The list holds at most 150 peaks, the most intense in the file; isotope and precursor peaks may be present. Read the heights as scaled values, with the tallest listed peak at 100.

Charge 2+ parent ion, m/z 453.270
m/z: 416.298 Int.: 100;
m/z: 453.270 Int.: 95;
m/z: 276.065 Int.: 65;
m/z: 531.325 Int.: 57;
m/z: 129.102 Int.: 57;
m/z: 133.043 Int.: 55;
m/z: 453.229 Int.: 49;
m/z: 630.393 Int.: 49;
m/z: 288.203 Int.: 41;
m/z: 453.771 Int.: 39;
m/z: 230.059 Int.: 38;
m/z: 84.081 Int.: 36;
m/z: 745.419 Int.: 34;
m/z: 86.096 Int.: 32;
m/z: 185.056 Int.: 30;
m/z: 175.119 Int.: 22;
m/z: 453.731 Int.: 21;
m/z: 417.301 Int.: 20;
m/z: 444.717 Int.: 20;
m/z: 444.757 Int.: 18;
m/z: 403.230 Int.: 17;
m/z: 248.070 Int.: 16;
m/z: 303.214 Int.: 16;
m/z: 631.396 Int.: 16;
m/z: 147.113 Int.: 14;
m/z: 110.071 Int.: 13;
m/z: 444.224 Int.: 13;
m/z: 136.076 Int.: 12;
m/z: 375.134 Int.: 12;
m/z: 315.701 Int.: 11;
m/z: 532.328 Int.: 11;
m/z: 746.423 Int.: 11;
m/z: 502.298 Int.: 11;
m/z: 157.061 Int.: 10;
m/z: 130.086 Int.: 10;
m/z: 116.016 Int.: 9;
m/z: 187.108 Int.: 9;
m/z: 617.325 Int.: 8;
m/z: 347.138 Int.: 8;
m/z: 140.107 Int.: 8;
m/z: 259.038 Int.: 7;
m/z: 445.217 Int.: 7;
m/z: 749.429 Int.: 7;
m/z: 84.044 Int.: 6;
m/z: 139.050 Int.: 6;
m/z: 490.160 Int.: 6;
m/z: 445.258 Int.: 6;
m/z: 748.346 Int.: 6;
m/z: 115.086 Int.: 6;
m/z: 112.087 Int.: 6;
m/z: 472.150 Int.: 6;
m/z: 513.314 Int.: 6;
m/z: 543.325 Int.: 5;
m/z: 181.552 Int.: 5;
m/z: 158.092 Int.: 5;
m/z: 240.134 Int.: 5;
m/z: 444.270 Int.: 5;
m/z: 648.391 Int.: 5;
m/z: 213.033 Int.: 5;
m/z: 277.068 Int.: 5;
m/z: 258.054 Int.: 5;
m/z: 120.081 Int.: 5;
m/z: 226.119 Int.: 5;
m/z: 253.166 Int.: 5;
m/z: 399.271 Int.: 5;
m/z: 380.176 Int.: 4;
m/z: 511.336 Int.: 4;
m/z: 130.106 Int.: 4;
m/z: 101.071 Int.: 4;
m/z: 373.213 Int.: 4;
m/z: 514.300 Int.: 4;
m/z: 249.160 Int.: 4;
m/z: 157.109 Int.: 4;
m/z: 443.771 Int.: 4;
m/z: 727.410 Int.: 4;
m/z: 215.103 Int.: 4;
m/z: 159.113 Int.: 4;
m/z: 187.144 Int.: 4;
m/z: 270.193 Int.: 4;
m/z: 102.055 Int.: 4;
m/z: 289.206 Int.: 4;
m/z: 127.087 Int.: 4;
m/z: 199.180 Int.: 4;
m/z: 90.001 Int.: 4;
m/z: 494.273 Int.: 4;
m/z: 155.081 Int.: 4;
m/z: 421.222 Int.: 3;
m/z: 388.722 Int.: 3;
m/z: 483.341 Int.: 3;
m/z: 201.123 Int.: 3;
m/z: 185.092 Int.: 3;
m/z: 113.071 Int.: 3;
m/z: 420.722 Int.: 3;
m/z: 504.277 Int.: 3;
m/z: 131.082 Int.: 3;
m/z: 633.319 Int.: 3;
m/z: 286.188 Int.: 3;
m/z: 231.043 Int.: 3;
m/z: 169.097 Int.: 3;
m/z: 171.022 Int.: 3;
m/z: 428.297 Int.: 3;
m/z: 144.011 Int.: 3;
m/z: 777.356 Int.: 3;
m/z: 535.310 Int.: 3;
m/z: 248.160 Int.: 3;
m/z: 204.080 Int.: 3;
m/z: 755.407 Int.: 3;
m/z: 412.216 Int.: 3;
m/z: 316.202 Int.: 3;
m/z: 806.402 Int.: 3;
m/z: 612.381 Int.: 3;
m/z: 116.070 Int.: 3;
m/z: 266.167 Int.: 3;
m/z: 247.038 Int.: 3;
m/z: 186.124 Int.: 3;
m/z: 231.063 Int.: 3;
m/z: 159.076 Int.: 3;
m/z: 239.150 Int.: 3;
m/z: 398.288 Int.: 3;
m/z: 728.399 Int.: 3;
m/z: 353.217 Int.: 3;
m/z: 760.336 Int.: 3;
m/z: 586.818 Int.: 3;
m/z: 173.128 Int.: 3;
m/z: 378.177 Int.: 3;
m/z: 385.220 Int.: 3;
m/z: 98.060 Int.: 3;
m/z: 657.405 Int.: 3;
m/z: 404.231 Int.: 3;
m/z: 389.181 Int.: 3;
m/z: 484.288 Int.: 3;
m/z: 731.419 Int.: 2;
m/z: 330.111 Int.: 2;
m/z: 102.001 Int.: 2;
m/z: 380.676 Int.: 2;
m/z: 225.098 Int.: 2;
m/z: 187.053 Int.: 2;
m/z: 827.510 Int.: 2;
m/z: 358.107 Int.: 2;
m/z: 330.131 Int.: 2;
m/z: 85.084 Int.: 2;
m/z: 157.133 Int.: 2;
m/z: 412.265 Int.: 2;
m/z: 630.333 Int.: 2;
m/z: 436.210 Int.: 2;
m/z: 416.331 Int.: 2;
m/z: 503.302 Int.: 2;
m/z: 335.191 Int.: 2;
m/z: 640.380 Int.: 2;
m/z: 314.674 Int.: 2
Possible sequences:
- RAK[+56.0262]VYGR (40%)
- M[+15.9949]KVKDLR (25%)
The evidence is split between these peptides.
Ion assignments for the leading candidate:
453.270 parent++
453.771 parent++ 13C
175.119 y1
444.757 parent-NH3++
136.076 imm Y
749.429 y6
445.258 parent-NH3++ 13C
112.087 imm R-NH3
158.092 y1-NH3
444.270 parent-H2O++
511.336 b4
157.109 y1-H2O
494.273 y4
483.341 a4
378.177 y3-NH3
731.419 b6
412.265 b3

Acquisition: Organisms in this study: Escherichia coli and Homo sapiens. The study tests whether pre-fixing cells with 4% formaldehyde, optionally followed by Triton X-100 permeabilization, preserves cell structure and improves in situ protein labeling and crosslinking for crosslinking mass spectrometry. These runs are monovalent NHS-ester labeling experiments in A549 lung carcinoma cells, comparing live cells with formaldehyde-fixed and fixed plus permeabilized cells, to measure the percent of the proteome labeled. Recorded for this sample: strain: A549; material: cells; treatment: no fixation; dose: 1 mM labeling reagent; time: 30 min labeling; medium: Ham's F-12K with 10% FBS. Protein digestion was performed with trypsin. How were the spectra acquired? On Orbitrap Eclipse, using HCD.